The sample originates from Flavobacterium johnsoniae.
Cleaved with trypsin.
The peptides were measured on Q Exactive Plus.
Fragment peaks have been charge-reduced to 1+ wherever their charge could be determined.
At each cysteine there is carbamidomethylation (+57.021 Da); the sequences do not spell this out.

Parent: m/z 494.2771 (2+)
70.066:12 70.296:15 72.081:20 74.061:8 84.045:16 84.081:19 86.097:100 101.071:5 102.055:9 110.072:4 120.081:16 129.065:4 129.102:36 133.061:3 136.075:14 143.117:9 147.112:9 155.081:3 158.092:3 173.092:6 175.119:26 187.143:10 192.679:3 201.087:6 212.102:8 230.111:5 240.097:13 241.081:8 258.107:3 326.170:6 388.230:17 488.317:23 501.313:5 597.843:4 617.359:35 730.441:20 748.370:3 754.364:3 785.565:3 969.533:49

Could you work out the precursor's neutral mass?
Applying (m/z − 1.00728) × 2 yields 986.540 Da.

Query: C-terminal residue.
The residue is arginine (R).

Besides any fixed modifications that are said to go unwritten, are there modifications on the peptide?
Negative.

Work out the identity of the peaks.
175.119 is y1, 488.317 is y4, 617.359 is y5, 730.441 is y6, 258.107 is b2, 158.092 is y1-17, 240.097 is b2-18, 241.081 is b2-17, 101.071 is a1, 230.111 is a2, 84.045 is E-18 immonium, 86.097 is L/I immonium, 102.055 is E immonium

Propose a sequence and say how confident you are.
QEIESLIR [0.99]

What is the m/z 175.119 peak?
mz=175.119; ion=y1; description=the last residue (R), charge 1+

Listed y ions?
y1, y4, y5 and y6.

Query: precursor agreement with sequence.
Calc. m/z 494.2771, error 0.0 ppm.